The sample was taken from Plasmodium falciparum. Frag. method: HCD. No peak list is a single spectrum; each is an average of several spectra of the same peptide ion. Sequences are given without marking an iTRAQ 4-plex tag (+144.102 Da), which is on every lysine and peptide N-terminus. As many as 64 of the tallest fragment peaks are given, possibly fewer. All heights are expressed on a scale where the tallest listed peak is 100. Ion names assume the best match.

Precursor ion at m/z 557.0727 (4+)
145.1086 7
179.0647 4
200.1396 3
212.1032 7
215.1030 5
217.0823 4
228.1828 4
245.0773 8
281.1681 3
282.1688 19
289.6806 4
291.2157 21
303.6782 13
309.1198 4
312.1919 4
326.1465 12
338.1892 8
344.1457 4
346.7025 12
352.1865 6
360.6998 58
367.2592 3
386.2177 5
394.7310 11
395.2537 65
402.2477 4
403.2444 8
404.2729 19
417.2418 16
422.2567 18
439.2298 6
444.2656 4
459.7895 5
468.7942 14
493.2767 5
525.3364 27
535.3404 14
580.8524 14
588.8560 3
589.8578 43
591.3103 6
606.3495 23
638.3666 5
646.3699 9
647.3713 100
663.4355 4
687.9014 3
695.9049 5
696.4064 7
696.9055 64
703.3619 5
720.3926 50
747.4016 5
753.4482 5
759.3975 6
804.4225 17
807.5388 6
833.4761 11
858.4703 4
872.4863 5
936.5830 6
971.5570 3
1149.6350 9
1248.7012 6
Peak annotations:
ion	m/z
y1	291.22
y2	422.26
y3	535.34
y4	807.54
y4++	404.27
y5	936.58
y5++	468.79
y6++	525.34
y7++	589.86
y8++	647.37
y9++	696.91
y10++	753.45
b1	282.17
b2	395.25
b4	606.35
b4++	303.68
b5	720.39
b5++	360.70
b6	833.48
b6++	417.24
y5-H2O++	459.79
y7-H2O++	580.85
y8-H2O++	638.37
y9-H2O++	687.90
b5-NH3	703.36
b5-NH3++	352.19
a2	367.26
PN internal	212.10
VD internal	215.10
DE-CO internal	217.08
DE internal	245.08
PNN internal	326.15
VDE internal	344.15
EK internal	402.25
IPNN internal	439.23
EKLM internal	646.37
tag ion	145.11
Top candidate: HIPNNLVDELEKLMK (secure, 99%)
Mods: only the fixed ones
Elemental formula: C91[13C]9H169N24[15N]3O27S
Protein's organism: Plasmodium falciparum
Residues whose order the peaks leave open: P3-N4